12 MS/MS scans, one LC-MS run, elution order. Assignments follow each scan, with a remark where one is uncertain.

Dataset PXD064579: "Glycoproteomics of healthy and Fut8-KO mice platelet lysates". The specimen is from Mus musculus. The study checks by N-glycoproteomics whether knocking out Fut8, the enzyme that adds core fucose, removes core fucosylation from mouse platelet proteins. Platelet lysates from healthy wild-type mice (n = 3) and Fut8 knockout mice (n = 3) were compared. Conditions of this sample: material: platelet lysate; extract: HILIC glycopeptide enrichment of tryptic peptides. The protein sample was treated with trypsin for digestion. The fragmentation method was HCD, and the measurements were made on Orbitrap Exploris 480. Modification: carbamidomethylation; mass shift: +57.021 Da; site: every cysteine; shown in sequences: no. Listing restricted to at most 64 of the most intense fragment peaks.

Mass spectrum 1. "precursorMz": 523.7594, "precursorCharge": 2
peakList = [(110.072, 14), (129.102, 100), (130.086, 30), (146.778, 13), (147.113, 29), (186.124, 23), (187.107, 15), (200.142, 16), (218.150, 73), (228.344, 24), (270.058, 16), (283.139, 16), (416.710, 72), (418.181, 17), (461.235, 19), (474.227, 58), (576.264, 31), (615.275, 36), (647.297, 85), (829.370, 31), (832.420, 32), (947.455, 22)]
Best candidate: VDGKADGADAK
Reliability: 0.99
Molecular formula: C42H71N13O18; Theoretical neutral mass: 1045.5040 Da; Source protein: Myosin-9 (Myh9, Q8VDD5)
Matched peaks:
129.102: y1-H2O
130.086: y1-NH3
147.113: y1
186.124: internal GK
187.107: a2
218.150: y2
416.710: y9^2+
461.235: y5
474.227: y10^2+
576.264: y6
647.297: y7
829.370: b9
832.420: y9
947.455: y10

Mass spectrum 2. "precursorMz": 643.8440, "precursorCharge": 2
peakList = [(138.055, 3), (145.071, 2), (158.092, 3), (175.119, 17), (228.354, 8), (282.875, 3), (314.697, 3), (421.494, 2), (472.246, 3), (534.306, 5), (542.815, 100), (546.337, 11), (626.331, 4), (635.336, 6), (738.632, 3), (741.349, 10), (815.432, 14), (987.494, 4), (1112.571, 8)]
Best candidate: SDLRPGDVSGKR
Reliability: 0.90
Molecular formula: C52H91N19O19; Theoretical neutral mass: 1285.6739 Da; Source protein: Caldesmon 1 (Cald1, E9QA15)
Matched peaks:
158.092: y1-NH3
175.119: y1
472.246: b4
534.306: y10-NH3^2+
542.815: y10^2+
546.337: y5
626.331: b6
635.336: precursor-NH3^2+
741.349: b7
815.432: y8
1112.571: b11

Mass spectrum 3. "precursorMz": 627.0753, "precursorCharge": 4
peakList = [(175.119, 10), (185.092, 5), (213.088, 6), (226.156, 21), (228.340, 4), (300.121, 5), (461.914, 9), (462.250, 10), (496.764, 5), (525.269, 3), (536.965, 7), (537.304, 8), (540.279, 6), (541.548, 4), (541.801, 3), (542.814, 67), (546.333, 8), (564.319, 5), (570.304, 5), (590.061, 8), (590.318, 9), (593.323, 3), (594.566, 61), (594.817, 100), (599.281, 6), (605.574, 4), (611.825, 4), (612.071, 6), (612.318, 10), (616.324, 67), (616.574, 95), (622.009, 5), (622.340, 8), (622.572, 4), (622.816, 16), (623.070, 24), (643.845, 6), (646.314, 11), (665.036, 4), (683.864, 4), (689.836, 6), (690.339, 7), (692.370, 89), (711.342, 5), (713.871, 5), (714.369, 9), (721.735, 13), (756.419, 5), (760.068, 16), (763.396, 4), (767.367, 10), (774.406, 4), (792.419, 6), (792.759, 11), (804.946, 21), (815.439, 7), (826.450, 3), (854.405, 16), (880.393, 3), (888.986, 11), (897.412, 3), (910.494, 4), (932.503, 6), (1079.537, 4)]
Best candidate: SPDGNK(+43.01)SPAPKPSDLRPGDVSGKR
Reliability: 0.75
Could also be: something unlisted, probability 0.25
Matched peaks:
175.119: y1
185.092: b2
300.121: b3
461.914: y13^3+
462.250: y13^3+ 13C
525.269: internal PKPSD
536.965: y15^3+
537.304: y15^3+ 13C
542.814: y10^2+
546.333: y5
622.009: y18^3+
622.340: y18^3+ 13C
622.572: precursor-H2O^4+
622.816: precursor-NH3^4+
623.070: precursor-NH3^4+ 13C
643.845: y12^2+
683.864: y13-NH3^2+
692.370: y13^2+
711.342: b14^2+
756.419: y14^2+
774.406: y22^3+
804.946: y15^2+
815.439: y8
880.393: b9-NH3
888.986: y17^2+
897.412: b9
932.503: y18^2+

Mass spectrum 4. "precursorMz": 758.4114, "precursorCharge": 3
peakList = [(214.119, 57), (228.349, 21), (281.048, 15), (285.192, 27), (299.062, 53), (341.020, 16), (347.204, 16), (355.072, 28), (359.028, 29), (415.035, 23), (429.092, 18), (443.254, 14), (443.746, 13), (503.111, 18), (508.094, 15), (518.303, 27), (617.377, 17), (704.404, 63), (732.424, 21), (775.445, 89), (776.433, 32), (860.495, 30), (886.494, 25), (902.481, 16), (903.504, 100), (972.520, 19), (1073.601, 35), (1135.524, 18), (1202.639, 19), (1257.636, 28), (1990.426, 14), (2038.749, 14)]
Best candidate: AAAVGTANKSTVEGIQASVK(+43.01)TAR
Reliability: 0.90
Molecular formula: C94H165N31O34; Theoretical neutral mass: 2272.2135 Da; Source protein: Vinculin (Vcl, Q64727)
Matched peaks:
214.119: b3
347.204: y3
443.254: y8-H2O^2+
443.746: y8-NH3^2+
518.303: y4
617.377: y5
704.404: y6
775.445: y7
903.504: y8
972.520: b11
1073.601: y10
1202.639: y11
1257.636: b14

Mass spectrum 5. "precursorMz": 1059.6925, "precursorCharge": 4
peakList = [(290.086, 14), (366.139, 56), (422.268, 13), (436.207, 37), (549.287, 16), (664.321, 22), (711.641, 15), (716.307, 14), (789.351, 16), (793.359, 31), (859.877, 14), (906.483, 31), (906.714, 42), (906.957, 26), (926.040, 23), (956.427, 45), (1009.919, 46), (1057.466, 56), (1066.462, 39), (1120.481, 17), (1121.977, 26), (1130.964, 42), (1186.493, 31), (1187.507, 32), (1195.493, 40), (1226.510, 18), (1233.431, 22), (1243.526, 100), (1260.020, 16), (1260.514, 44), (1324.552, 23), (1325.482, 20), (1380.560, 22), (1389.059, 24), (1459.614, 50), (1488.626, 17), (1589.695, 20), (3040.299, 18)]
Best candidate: HPINDENQDGVMHSDGTGNLEEEQESEGETYEDIDSSK isolated at M+1
Reliability: 0.80
Could also be: HPINDENQDGVMHSDGTGNLEEEQ(+0.98)ESEGETYEDIDSSK, probability 0.10
Source protein: FYN-binding protein 1 (Fyb1, O35601)
Matched peaks (best match):
436.207: y4
549.287: y5
664.321: y6
793.359: y7
926.040: b25^3+
956.427: y8
1009.919: b19^2+
1057.466: y9
1066.462: b20^2+
1120.481: b10
1121.977: b21-H2O^2+
1130.964: b21^2+
1186.493: y10
1195.493: b22^2+
1226.510: y11-NH3
1243.526: y11
1260.020: b23^2+
1260.514: b23^2+ 13C
1459.614: y13

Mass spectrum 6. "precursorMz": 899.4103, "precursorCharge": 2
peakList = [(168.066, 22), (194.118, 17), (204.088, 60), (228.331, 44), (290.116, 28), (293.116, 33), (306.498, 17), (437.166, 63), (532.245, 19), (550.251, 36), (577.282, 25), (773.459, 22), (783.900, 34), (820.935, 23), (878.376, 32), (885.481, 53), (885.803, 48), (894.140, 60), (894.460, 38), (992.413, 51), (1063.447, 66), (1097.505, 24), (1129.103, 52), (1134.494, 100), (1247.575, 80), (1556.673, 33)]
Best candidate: GSYEIIAANGEDTDVDK isolated at M+1
Reliability: 0.90
Molecular formula: C75H117N19O32; Theoretical neutral mass: 1795.8112 Da; Source protein: Coagulation factor V (F5, O88783)
Matched peaks:
290.116: b3-H2O
293.116: internal YE
437.166: b4
532.245: b5-H2O
550.251: b5
577.282: y5
878.376: y8
992.413: y9
1063.447: y10
1134.494: y11
1247.575: y12

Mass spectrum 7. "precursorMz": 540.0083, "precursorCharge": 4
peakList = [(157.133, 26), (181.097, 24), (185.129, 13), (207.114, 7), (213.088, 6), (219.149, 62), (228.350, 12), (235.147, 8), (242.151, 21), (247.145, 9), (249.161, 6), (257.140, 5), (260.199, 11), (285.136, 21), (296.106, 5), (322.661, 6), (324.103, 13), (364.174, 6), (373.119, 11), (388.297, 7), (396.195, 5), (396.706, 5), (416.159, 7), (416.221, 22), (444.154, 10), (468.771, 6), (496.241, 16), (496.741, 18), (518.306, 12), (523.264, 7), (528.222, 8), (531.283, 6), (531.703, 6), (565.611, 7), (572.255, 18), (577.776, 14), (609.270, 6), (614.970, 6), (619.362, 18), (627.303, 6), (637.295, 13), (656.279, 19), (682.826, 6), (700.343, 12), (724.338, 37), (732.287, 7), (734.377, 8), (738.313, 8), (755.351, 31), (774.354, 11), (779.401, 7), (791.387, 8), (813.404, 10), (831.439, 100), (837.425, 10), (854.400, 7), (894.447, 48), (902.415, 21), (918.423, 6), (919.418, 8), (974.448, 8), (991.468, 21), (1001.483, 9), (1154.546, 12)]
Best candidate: FVFHNEQVYCPDCAKKL isolated at M+2
Reliability: 0.99
Molecular formula: C97H143N25O27S2; Theoretical neutral mass: 2154.0027 Da; Source protein: Four and a half LIM domains protein 1 (Fhl1, P97447)
Matched peaks:
219.149: a2
247.145: b2
260.199: y2
373.119: internal CPD
388.297: y3
416.221: y7^2+
444.154: internal PDCA
496.241: y8^2+
496.741: y8^2+ 13C
528.222: internal FHNE
577.776: y9^2+
619.362: y5
627.303: y10^2+
682.826: y11-NH3^2+
700.343: internal PDCAKK
734.377: y6
774.354: b6
831.439: y7
902.415: b7
974.448: y8-NH3
991.468: y8
1001.483: b8
1154.546: y9

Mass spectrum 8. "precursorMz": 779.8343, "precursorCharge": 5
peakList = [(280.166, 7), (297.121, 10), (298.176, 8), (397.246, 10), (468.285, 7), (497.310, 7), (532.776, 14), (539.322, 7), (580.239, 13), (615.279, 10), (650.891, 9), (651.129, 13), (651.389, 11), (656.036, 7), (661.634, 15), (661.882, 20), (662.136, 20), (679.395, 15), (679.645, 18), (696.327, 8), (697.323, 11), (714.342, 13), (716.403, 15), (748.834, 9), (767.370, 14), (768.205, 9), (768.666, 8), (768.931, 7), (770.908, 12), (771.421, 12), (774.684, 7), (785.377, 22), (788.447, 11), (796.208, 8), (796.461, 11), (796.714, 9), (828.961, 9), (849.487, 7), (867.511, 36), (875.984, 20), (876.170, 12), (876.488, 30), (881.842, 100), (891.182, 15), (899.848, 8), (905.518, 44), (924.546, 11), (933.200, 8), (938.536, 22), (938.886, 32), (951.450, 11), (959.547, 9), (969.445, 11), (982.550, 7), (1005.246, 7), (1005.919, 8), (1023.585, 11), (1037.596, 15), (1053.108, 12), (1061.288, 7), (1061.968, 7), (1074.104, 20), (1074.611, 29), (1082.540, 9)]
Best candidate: QGQETAVAPSLVAPALSKPK(+43.01)KPLGSSTAAPQRPIATQR
Reliability: 0.25
Could also be: QGQETAVAPSLVAPALSKPKK(+43.01)PLGSSTAAPQRPIATQR, probability 0.10; something unlisted, probability 0.65
Matched peaks (best match):
280.166: internal PSL-H2O
297.121: b3-NH3
298.176: internal PSL
397.246: internal PSLV
497.310: internal PALSK
615.279: b6
696.327: b7-H2O
697.323: b7-NH3
714.342: b7
716.403: y20^3+
767.370: b8-H2O
770.908: y15^2+
785.377: b8
849.487: y24^3+
875.984: y17^2+
876.488: y17^2+ 13C
881.842: y25^3+
905.518: y26^3+
938.536: y27^3+
951.450: b10-H2O
969.445: b10
1005.246: y29^3+
1037.596: y30^3+
1061.288: y31^3+
1074.104: y20^2+
1074.611: y20^2+ 13C
1082.540: b11

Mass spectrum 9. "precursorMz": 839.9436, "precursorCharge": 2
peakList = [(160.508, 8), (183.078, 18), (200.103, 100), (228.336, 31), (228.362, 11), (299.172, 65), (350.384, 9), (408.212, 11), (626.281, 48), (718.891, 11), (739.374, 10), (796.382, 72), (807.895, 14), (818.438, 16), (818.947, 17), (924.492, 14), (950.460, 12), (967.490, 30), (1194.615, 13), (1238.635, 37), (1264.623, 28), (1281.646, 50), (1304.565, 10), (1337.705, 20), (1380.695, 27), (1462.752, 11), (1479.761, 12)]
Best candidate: AQVVSNLK(+43.01)GISMSSSK
Reliability: 0.90
Molecular formula: C69H123N21O25S; Theoretical neutral mass: 1677.8720 Da; Source protein: Talin-1 (Tln1, P26039)
Matched peaks:
183.078: b2-NH3
200.103: b2
299.172: b3
408.212: y4
626.281: y6
739.374: y7
796.382: y8
950.460: y9-NH3
967.490: y9
1194.615: y11
1264.623: y12-NH3
1281.646: y12
1380.695: y13
1462.752: y14-NH3

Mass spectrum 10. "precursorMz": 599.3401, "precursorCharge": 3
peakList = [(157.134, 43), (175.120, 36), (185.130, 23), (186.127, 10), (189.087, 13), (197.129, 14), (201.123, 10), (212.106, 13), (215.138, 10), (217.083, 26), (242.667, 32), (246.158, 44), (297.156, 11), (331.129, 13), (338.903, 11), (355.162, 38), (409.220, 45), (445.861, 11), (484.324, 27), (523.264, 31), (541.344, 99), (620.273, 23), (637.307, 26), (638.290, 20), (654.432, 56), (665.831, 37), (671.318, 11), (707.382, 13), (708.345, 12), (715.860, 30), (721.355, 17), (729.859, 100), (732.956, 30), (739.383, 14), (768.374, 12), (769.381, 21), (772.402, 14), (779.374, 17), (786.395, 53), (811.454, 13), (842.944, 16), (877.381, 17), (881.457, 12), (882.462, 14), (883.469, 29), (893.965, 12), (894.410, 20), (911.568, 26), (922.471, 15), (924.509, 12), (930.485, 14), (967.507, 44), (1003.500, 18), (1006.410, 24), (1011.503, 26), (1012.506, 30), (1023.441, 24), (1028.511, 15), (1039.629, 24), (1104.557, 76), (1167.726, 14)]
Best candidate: TDNPSIKQSGILGPVIR isolated at M+1
Reliability: 0.99
Molecular formula: C78H135N23O25; Theoretical neutral mass: 1793.9999 Da; Source protein: Coagulation factor V (F5, O88783)
Matched peaks:
175.120: y1
189.087: a2
217.083: b2
242.667: y4^2+
331.129: b3
484.324: y4
541.344: y5
654.432: y6
732.956: y14^2+
911.568: y9
1028.511: b10
1039.629: y10
1167.726: y11

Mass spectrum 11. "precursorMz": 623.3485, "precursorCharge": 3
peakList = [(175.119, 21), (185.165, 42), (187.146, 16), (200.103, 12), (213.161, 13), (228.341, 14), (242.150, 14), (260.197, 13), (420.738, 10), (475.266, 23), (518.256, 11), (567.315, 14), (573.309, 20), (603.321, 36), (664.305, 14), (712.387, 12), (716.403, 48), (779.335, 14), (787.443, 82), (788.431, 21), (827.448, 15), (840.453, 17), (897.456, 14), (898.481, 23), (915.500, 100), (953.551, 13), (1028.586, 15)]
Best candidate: VIEK(+43.01)AQQIQALQSNVR
Reliability: 0.70
Could also be: (+43.01)-VIEKAQQIQALQSNVR, probability 0.15; something unlisted, probability 0.15
Source protein: Fibrinogen alpha chain (Fga, E9PV24)
Matched peaks (best match):
175.119: y1
185.165: a2
200.103: internal AQ
213.161: b2
242.150: internal QI
420.738: b7^2+
475.266: y4
567.315: b5-NH3
603.321: y5
712.387: b6
716.403: y6
787.443: y7
840.453: b7
898.481: y8-NH3
915.500: y8
953.551: b8
1028.586: y9

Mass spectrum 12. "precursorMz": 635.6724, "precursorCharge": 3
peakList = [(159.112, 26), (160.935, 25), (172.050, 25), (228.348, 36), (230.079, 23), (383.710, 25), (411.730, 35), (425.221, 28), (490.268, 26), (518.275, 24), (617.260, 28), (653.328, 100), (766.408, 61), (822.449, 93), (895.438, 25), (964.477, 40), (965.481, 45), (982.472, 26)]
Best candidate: HSSLIDIESVPTYKWK isolated at M+2
Reliability: 0.90
Molecular formula: C88H135N21O26; Theoretical neutral mass: 1901.9887 Da; Source protein: RAS guanyl-releasing protein 2 (Rasgrp2, Q9QUG9)
Matched peaks:
383.710: b7^2+
411.730: y6^2+
425.221: b4
490.268: internal PTYK
653.328: b6
766.408: b7
822.449: y6
895.438: b8
964.477: b9-H2O
965.481: b9-H2O 13C
982.472: b9